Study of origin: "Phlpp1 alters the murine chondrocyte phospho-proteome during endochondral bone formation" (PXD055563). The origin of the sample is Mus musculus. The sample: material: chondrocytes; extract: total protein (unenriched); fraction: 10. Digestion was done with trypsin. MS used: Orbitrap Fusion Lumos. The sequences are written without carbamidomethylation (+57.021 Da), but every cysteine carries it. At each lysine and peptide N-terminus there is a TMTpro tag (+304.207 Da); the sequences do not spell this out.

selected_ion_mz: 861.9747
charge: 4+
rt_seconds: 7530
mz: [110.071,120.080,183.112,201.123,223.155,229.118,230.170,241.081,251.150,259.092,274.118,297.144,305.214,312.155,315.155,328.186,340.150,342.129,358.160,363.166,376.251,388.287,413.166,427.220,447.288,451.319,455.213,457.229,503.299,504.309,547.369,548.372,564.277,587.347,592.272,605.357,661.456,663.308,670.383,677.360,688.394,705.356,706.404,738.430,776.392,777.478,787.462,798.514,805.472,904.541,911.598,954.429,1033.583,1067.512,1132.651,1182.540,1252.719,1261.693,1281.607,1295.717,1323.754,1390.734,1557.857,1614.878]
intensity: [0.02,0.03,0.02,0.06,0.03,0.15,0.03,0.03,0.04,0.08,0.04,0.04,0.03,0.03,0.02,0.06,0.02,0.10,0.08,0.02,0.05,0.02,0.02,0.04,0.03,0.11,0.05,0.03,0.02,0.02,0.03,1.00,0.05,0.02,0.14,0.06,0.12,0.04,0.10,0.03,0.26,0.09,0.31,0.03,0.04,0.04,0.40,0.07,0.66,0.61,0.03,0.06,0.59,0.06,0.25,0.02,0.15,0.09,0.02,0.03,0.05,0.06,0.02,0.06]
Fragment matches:
451.32	y1 +K
548.37	y2 +P
661.46	y3 +I
798.51	y4 +H
911.60	y5 +I
1252.72	y8 +PED
1323.75	y9 +A
1557.86	y11 +SF
1614.88	y12 +G
376.25	b1 +A
447.29	b2 +A
504.31	b3 +G
605.36	b4 +T
706.40	b5 +T
805.47	b6 +V
904.54	b7 +V
1033.58	b8 +E
1132.65	b9 +V
1261.69	b10 +E
1390.73	b11 +E
587.35	b4-H2O
688.39	b5-H2O
787.46	b6-H2O
777.48	a6
183.11	TV-H2O internal
201.12	TV internal
223.16	IH-CO internal
229.12	VE internal
241.08	EE-H2O internal
251.15	IH internal
259.09	EE internal
328.19	VVE internal
340.15	EVE-H2O internal
342.13	PED internal
358.16	EVE internal
363.17	GSFA internal
413.17	APED internal
455.21	PEDI internal
457.23	VEVE internal
592.27	PEDIH internal
705.36	PEDIHI internal
110.07	immonium H
120.08	immonium F
305.21	cleaved tag
Putative peptide: AAGTTVVEVEEIVDIGSFAPEDIHIPK
Match confidence: 99%
Mods: only the fixed ones
Formula: C143[13C]14H252N32[15N]4O49
Precursor mass error: +0.3 ppm
Explained intensity: 89%
Bonds covered: 20 of 26
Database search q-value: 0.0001
Source protein: Succinyl-CoA:3-ketoacid coenzyme A transferase 1, mitochondrial (Oxct1, Q9D0K2)
Residues: 237-263
Order not fixed by the main ion series: I12-I15, S17-F18, P20-D22